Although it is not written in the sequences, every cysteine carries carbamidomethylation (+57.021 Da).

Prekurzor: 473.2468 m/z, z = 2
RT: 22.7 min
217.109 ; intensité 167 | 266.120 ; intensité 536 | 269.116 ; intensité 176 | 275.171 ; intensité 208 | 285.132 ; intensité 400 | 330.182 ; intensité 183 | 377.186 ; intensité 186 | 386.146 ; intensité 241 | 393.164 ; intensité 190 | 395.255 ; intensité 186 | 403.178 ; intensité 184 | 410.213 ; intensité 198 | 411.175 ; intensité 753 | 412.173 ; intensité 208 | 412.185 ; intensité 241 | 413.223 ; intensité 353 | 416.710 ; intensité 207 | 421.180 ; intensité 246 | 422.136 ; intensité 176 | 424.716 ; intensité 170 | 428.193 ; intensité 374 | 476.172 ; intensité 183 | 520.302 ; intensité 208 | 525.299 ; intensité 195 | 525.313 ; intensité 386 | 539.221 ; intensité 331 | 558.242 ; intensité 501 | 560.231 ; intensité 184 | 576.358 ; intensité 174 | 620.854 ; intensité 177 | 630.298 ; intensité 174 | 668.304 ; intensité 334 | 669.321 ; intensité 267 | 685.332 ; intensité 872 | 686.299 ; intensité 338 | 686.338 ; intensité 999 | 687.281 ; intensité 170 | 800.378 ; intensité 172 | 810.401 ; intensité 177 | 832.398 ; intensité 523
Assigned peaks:
y2: 275.171
y4: 525.313
y6++: 416.710
b3-H2O: 403.178
Best hit: LFCIHQK
Probability: 0.80
Also possible: none found

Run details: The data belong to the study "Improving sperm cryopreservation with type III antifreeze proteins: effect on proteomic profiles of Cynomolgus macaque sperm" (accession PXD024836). Sample conditions: organism: Macaca fascicularis; material: sperm. Peptides were produced with trypsin as the protease. Instrument: timsTOF Pro.